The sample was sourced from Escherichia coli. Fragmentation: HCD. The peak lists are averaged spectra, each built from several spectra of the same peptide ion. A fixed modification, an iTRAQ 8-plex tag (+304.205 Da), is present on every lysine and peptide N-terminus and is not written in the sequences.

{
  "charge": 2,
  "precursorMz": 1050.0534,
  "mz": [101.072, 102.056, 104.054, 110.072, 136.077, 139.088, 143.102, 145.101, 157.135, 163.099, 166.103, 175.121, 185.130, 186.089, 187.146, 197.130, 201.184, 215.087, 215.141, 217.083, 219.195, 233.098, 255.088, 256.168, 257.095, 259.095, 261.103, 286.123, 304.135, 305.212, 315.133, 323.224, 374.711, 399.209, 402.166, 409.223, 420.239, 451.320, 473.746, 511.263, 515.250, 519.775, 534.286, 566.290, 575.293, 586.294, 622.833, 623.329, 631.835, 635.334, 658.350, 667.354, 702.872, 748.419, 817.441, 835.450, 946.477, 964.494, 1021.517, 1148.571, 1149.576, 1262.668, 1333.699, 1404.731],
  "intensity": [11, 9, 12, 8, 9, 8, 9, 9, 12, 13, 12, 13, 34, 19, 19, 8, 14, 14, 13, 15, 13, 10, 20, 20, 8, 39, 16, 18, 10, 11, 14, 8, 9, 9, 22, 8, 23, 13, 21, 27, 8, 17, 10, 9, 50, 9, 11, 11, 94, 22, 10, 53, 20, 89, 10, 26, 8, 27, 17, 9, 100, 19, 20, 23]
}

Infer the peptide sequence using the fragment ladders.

Precursor: m/z 1050.0534; charge: 2+; neutral mass: 2098.092 Da.

From a start of one proton (1.007), the b ions read from the N-terminal end:
b1 420.239: +419.232 = D with the terminal +304.21
b2 534.286: +114.047 = N
b3 635.334: +101.048 = T
b4 748.419: +113.085 = L/I
b5 835.450: +87.031 = S
b6 964.494: +129.044 = E
b7 1021.517: +57.023 = G
b8 1149.576: +128.059 = Q
b9 1262.668: +113.092 = L/I
b10 1333.699: +71.031 = A
b11 1404.731: +71.032 = A
From: last b ion; to: whole peptide (MH+ - H2O); difference: 676.36 = a gap (residues unknown)

That gives DNTLSEGQLAA{676.36}; these steps do not settle the rest. Leu and Ile weigh the same, so both are written L.

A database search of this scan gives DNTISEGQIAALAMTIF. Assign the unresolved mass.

Gap 676.36 -> LAMTIF (676.362)
Its calculated mass is 2098.092 Da, and the precursor gives 2098.092.

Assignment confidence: 99%
Labelled peaks: 511.263: y4, 420.239: b1 +D, 534.286: b2 +N, 635.334: b3 +T, 748.419: b4 +I, 835.450: b5 +S, 964.494: b6 +E, 1021.517: b7 +G, 1149.576: b8 +Q, 1262.668: b9 +I, 1333.699: b10 +A, 1404.731: b11 +A, 817.441: b5-H2O, 946.477: b6-H2O, 256.168: internal IAA, 286.123: internal AMT-H2O, 304.135: internal AMT, 315.133: internal EGQ, 402.166: internal SEGQ, 101.072: imm Q, 102.056: imm E, 104.054: imm M, 305.212: cleaved tag